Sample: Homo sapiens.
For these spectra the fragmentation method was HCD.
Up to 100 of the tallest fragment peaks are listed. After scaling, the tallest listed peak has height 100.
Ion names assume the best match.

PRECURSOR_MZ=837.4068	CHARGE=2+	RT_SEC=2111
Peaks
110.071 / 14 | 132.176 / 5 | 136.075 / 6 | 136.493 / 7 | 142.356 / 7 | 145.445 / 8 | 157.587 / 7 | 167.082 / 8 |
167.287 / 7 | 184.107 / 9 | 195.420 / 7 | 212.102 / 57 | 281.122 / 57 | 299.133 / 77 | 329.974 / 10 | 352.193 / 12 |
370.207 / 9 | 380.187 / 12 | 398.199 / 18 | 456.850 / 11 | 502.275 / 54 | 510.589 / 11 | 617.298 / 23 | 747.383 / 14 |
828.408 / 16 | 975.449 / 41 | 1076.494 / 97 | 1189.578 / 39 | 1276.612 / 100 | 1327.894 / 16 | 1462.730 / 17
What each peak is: 110.071 imm H, 184.107 a2, 212.102 b2, 281.122 b3-18, 299.133 b3, 370.207 a4, 380.187 b4-18, 398.199 b4, 502.275 y4, 617.298 y5, 828.408 p-18^2, 975.449 y9, 1076.494 y10, 1189.578 y11, 1276.612 y12
Leading candidate: PNSVSITGSVDDHFAK
Est. probability: 0.99
Chemical formula: C72H112N20O26 | Monoisotopic mass: 1672.8057 Da | Explained intensity: 80% | Bonds covered: 8 of 15 | Source protein: Transcription cofactor vestigial-like protein 4 (VGLL4, Q14135) | Protein positions: 228-243 | Species: Homo sapiens | Neutral mass: 1672.799 Da